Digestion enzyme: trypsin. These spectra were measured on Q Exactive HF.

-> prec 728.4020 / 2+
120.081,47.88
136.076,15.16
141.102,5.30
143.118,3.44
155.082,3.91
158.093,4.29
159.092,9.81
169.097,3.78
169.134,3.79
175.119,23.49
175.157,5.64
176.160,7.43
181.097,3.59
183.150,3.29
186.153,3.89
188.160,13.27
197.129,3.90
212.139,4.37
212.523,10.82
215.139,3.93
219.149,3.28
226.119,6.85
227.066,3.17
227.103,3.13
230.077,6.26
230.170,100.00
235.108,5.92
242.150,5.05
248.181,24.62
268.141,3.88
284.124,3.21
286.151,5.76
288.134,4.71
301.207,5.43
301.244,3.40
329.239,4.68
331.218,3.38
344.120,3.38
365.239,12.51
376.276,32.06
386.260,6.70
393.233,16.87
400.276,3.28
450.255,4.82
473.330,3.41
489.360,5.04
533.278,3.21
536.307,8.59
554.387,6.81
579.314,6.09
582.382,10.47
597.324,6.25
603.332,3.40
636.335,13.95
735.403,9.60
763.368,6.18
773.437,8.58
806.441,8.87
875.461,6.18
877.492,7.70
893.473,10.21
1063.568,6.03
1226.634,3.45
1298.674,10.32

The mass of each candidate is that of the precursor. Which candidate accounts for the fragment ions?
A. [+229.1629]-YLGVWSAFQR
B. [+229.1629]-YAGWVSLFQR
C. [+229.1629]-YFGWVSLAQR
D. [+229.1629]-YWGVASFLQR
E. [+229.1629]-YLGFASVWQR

The answer is [+229.1629]-YWGVASFLQR, option D. Count the b and y ions that match: 5 for A, 6 for B, 4 for C, 9 for D and 4 for E.

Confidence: 99%
Fragment matches: immonium F (120.081); immonium Y (136.076); y1-NH3 (158.093); immonium W (159.092); y1 (175.119); intact tag (230.170); y2-NH3 (286.151); a1 (365.239); b1 (393.233); b2 (579.314); b3 (636.335); b4 (735.403); b5 (806.441); b6-H2O (875.461); y8 (877.492); b6 (893.473); y9 (1063.568)